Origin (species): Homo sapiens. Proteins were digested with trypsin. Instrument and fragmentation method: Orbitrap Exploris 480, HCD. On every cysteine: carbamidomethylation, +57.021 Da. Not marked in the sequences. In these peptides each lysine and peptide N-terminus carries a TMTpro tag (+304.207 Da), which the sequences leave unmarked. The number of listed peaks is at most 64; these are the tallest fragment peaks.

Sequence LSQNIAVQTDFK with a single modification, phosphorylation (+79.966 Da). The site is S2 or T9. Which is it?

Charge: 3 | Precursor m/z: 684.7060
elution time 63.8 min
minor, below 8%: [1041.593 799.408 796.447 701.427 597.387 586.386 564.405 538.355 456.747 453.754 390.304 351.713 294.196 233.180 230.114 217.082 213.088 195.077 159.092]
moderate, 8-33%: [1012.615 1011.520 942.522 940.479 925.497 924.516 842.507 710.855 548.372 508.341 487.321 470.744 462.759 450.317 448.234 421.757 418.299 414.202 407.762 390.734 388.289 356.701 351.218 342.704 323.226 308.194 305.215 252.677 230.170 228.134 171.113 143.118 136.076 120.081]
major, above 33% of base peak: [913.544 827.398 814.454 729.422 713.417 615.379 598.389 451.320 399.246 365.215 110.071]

Fits S2, not T9: b4 at 827.398, y5 at 942.522 and b6 at 1011.520. Localized to S2: LS(+79.97)QNIAVQTDFK.

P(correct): 99%
Peak annotations: [(451.320, "y1 +K"), (598.389, "y2 +F"), (713.417, "y3 +D"), (942.522, "y5 +QT"), (1041.593, "y6 +V"), (418.299, "b1 +L"), (827.398, "b4 +S(+79.97)QN"), (940.479, "b5 +I"), (1011.520, "b6 +A"), (796.447, "y4-H2O"), (924.516, "y5-H2O"), (925.497, "y5-NH3"), (462.759, "y5-H2O++"), (487.321, "b2-H3PO4"), (615.379, "b3-H3PO4"), (729.422, "b4-H3PO4"), (842.507, "b5-H3PO4"), (913.544, "b6-H3PO4"), (1012.615, "b7-H3PO4"), (390.304, "a1"), (799.408, "a4"), (143.118, "int(AV-CO)"), (171.113, "int(AV)"), (217.082, "int(TD)"), (228.134, "int(NI)"), (230.114, "int(QT)"), (120.081, "immonium F"), (305.215, "cleaved tag")]